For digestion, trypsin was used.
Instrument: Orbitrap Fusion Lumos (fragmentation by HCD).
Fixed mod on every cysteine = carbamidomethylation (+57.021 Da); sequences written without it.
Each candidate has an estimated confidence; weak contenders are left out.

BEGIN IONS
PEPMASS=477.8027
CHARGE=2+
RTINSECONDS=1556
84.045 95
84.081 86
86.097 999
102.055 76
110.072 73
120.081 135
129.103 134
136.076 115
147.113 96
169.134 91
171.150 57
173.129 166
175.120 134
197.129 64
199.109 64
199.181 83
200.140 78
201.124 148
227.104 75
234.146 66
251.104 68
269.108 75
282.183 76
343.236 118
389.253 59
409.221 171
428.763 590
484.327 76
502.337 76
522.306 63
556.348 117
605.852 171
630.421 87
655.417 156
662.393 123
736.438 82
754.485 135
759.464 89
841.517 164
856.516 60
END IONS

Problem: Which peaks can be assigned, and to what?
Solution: 84.081 [Imm-K-17], 86.097 [Imm-L/I], 129.103 [y1-18], 147.113 [y1], 169.134 [PV-28 internal], 173.129 [a2], 197.129 [PV internal], 201.124 [b2], 282.183 [b3-18], 343.236 [y3], 556.348 [y5], 655.417 [y6], 754.485 [y7], 841.517 [y8]

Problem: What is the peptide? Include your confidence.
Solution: ISVVVNPVK
Estimated confidence: confident, 99%
Other contenders: none close

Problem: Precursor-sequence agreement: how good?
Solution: The calculated value is m/z 477.8028, and the resulting error is -0.1 ppm.

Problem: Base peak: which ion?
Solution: The peak at m/z 86.097 belongs to Imm-L/I, i.e. the immonium ion of leucine or isoleucine.

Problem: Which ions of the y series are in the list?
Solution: y1, y3, y5, y6, y7 and y8.